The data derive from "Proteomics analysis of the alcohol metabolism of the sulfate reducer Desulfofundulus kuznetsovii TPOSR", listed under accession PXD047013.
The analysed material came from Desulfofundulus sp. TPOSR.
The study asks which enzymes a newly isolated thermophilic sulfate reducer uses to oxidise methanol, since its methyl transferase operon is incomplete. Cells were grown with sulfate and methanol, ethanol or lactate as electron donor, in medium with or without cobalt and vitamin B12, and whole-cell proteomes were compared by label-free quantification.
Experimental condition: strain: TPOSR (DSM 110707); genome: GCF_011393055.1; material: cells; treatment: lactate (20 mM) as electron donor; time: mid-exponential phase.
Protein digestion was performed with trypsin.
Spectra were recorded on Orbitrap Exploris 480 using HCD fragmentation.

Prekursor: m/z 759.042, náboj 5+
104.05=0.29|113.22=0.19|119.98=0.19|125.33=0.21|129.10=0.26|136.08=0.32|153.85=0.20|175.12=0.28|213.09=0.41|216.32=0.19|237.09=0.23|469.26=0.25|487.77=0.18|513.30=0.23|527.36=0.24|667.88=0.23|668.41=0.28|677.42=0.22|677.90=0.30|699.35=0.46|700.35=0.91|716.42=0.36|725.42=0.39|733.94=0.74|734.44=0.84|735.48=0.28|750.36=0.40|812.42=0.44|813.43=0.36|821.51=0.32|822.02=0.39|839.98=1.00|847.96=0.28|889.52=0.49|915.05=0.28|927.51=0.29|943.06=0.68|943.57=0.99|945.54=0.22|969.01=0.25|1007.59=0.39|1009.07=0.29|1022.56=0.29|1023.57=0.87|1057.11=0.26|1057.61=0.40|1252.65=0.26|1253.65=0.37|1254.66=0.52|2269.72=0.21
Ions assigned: y1-H2O 129.10 | imm Y 136.08 | b9-NH3 2+ 469.26 | y5 527.36 | b13-NH3 2+ 668.41 | b14-NH3 2+ 725.42 | b14 2+ 733.94 | b14 2+ iso1 734.44 | y13 2+ 735.48 | y15 2+ 821.51 | b16 2+ 839.98 | b17 2+ 889.52 | y18 2+ 943.06 | y18 2+ iso1 943.57 | y19 2+ 1007.59 | y29 3+ 1022.56 | y20 2+ 1057.11 | y20 2+ iso1 1057.61
Candidates:
  LGEGKIKEVILATNPDVEGDATALYLAQLIKPLGLK (60%)
Precursor neutral mass: 3790.174 Da